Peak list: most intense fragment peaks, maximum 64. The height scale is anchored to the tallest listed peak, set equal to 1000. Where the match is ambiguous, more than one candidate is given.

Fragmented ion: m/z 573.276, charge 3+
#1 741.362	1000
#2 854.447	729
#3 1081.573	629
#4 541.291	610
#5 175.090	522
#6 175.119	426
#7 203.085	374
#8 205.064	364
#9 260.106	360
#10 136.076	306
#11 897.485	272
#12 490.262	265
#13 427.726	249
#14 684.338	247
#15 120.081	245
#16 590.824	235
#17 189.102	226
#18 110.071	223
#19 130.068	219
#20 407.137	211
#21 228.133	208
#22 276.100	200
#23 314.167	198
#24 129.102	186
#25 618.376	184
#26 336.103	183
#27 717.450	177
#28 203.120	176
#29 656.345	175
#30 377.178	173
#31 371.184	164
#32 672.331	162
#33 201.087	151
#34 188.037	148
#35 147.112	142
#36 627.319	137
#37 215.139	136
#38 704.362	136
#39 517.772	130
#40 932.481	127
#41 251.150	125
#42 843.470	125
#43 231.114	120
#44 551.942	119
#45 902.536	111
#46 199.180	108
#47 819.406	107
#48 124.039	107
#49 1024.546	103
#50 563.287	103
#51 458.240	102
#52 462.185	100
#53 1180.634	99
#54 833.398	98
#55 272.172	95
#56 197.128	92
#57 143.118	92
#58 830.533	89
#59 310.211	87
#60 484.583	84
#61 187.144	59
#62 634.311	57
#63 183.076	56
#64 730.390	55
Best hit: MAGM[Oxidation]MVGGILGGHLSDR (80%); alternatively M[Oxidation]AGMMVGGILGGHLSDR (20%)
Same sequence; the site is what is uncertain.
Protein: Organic anion transporter 7 (SLC22A9, Q8IVM8); Protein positions: 153-169; Protein's organism: Homo sapiens; Neutral mass: 1716.806 Da
Marked peaks for the first candidate:
y1 175.119
y3 377.178
y4 490.262
y5 627.319
y5++ 314.167
y6 684.338
y7 741.362
y7++ 371.184
y8 854.447
y8++ 427.726
y10 1024.546
y11 1081.573
y11++ 541.291
y12 1180.634
y12++ 590.824
y13++ 656.345
b2 203.085
b3 260.106
b4 407.137
a2 175.090
prec-CH4SO+++ 551.942
int MV-CO 203.120
int GM[Oxidation] 205.064
int GGI 228.133
int MV 231.114
int HL 251.150
int AGM[Oxidation] 276.100
int GM[Oxidation]M 336.103
imm(H) 110.071

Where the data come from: Organism of origin: Homo sapiens. Tandem mass spectra were obtained by HCD.